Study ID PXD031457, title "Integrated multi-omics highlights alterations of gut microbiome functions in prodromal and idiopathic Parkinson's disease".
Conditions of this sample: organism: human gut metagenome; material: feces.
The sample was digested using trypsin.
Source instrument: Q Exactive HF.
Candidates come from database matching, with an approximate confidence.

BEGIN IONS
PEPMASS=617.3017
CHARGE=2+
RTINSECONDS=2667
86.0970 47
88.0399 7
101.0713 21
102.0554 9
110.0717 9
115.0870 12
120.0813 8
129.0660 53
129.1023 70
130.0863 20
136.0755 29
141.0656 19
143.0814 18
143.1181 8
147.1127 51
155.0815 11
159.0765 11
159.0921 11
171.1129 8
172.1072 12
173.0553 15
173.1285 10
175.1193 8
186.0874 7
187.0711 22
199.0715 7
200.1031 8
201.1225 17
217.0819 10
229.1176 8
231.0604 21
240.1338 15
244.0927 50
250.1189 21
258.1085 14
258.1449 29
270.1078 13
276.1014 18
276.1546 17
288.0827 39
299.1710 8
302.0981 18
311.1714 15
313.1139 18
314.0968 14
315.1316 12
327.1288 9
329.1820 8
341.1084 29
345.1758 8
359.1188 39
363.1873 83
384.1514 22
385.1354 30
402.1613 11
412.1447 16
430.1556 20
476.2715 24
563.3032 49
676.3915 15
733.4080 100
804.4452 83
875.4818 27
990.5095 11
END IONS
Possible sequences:
1. AGDDAAGLSISEK, probability 99%
Modified residues: none
Molecular formula: C50H84N14O22
Theoretical neutral mass: 1232.5885 Da
Share of listed intensity explained: 79%
Cleavages seen: 11 of 12
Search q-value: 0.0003
Fragment ions: 147.1127 y1, 276.1546 y2, 363.1873 y3, 476.2715 y4, 563.3032 y5, 676.3915 y6, 733.4080 y7, 804.4452 y8, 875.4818 y9, 990.5095 y10, 129.0660 b2, 244.0927 b3, 359.1188 b4, 430.1556 b5, 129.1023 y1-H2O, 130.0863 y1-NH3, 258.1449 y2-H2O, 345.1758 y3-H2O, 341.1084 b4-H2O, 412.1447 b5-H2O, 101.0713 a2, 402.1613 a5, 115.0870 internal-AA-CO, 143.0814 internal-AA, 143.1181 internal-GL-CO, 159.0765 internal-DA-CO, 171.1129 internal-GL, 173.0553 internal-GD, 173.1285 internal-LS-CO, 187.0711 internal-DA, 199.0715 internal-SE-H2O, 200.1031 internal-AAG, 201.1225 internal-LS, 217.0819 internal-SE, 231.0604 internal-DD, 258.1085 internal-DAA, 288.0827 internal-GDD, 302.0981 internal-DDA, 315.1316 internal-DAAG, 329.1820 internal-AGLS, 86.0970 imm L/I, 88.0399 imm D, 102.0554 imm E